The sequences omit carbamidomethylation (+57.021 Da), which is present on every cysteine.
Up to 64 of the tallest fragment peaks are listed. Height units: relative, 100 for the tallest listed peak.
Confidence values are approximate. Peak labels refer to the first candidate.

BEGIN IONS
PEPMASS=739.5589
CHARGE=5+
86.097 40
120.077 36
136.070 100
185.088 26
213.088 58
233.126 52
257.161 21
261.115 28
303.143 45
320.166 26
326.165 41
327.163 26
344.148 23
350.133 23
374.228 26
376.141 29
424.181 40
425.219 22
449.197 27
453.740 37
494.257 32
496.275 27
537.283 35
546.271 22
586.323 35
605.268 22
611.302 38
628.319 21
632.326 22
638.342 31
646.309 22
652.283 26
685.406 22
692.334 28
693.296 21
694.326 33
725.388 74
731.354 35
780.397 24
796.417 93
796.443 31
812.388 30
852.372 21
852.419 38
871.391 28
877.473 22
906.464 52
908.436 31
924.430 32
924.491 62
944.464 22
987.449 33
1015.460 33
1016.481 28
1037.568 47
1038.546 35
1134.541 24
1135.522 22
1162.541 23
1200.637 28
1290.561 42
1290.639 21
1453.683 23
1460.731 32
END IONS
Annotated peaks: 86.097 is imm. L/I | 257.161 is y2-H2O | 303.143 is b2-NH3 | 320.166 is b2 | 453.740 is y8-H2O 2+ | 496.275 is PDLVA internal | 611.302 is PDLVAD internal | 638.342 is y5 | 694.326 is b6 | 725.388 is y6 | 796.417 is y7 | 812.388 is b14 2+ | 906.464 is y8-H2O | 924.491 is y8 | 1015.460 is b9 | 1037.568 is y9 | 1134.541 is a10 | 1162.541 is b10 | 1200.637 is y10 | 1460.731 is y12
Interpretation: YRPGYGTGYFQYGLPDLVADPYYIQASTYVQK
Estimated probability: 90%
Formula: C175H245N39O50
Precursor error: -6.7 ppm
Backbone bonds with an ion: 12 of 31
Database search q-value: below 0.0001
From protein: Protein-lysine 6-oxidase (LOX, P28300)
Position in protein: 199-230
Neutral mass: 3692.758 Da

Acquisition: Derived from Homo sapiens. Proteins were digested with trypsin. Note that the instrument was TripleTOF 5600.